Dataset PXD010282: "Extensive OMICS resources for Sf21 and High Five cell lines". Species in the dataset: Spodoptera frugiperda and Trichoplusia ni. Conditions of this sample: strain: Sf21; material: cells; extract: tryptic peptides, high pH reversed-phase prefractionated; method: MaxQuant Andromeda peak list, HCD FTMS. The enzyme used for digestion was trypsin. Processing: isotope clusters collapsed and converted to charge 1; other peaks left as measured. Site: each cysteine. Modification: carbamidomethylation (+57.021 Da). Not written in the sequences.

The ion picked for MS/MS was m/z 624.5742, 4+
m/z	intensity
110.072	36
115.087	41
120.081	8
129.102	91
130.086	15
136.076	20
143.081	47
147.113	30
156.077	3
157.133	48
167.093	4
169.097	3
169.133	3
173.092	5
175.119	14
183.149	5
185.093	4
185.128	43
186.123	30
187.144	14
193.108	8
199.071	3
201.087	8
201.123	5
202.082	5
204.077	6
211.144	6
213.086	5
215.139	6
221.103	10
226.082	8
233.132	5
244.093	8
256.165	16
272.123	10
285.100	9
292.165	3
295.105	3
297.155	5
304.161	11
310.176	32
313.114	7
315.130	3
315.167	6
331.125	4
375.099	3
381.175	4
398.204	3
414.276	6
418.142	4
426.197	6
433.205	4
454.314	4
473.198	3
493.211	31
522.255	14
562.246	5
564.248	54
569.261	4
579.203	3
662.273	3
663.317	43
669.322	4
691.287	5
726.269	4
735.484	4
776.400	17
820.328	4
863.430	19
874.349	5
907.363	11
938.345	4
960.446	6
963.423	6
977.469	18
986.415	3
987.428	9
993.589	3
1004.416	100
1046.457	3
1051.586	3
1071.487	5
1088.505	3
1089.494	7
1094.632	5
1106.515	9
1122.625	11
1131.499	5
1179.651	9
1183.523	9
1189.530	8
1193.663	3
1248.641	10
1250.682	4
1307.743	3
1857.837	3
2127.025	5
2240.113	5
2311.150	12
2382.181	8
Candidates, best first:
* LAALIRPLAGGGSEGKPSEEEEER (0.99)
Modifications: none | Chemical formula: C105H175N31O39 | Calculated mass: 2494.2663 Da | Share of listed intensity explained: 27% | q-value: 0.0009 | Taxon: Spodoptera frugiperda | Observed mass: 2494.268 Da | Order not shown by the fragments: I5-R6, L8-E14, G15-K16
Fragment annotation: 1004.416 (y8); 157.133 (a2); 185.128 (b2); 256.165 (b3); 175.119 (y1); 2311.150 (y22); 304.161 (y2); 907.363 (y7); 2382.181 (y23); 1189.530 (y10); 315.167 (int EGK); 2127.025 (y20); 562.246 (y4); 691.287 (y5); 202.082 (int GGS); 2240.113 (y21); 297.155 (int EGK-H2O); 433.205 (y3); 454.314 (int ALIR); 820.328 (y6); 735.484 (b7); 331.125 (int GGSE); 1857.837 (y18)